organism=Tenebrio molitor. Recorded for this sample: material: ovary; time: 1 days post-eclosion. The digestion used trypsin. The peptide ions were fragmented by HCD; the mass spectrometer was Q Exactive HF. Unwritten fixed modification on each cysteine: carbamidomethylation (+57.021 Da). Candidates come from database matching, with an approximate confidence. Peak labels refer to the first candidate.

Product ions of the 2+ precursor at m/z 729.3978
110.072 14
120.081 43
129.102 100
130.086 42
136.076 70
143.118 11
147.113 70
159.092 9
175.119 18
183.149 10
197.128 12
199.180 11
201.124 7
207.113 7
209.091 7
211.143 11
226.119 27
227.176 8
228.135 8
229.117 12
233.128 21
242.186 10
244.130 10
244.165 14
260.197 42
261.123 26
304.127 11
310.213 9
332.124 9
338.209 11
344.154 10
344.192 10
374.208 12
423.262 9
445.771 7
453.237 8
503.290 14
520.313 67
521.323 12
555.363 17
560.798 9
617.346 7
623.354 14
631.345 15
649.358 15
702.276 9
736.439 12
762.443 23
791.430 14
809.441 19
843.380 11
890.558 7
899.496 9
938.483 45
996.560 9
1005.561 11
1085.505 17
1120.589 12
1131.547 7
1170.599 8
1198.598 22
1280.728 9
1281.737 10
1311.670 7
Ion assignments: y1 +K = 147.11; y2 +L = 260.20; y3 +Y = 423.26; y4 +P = 520.31; y5 +E = 649.36; y6 +L = 762.44; y7++ +K = 445.77; y8 +D = 1005.56; y8++ = 503.29; y9 +D = 1120.59; y9++ = 560.80; y10++ +L = 617.35; b3 +[Gln->pyro-Glu]-QLL = 338.21; b4 +D = 453.24; b7 +DKL = 809.44; b8 +E = 938.48; b10 +PY = 1198.60; y1-H2O = 129.10; y1-NH3 = 130.09; y2-H2O = 242.19; y5-H2O = 631.35; b2-H2O = 207.11; b7-H2O = 791.43; a2 = 197.13; a3 = 310.21; a10 = 1170.60; internal-LL-CO = 199.18; internal-LD-CO = 201.12; internal-LL = 227.18; internal-LD = 229.12; internal-PY-CO = 233.13; internal-DK = 244.13; internal-PY = 261.12; internal-PYL = 374.21; Imm-Y = 136.08
Rank 1: [Gln->pyro-Glu]-QLLDDKLEPYLK
Conf.: firm, 99%
Modified residues: cyclisation to pyroglutamate on the N-terminus | Elemental formula: C68H108N14O21 | Theoretical neutral mass: 1456.7813 Da | Error: -0.2 ppm | Matched intensity: 68% | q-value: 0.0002 | Organism: Tenebrio molitor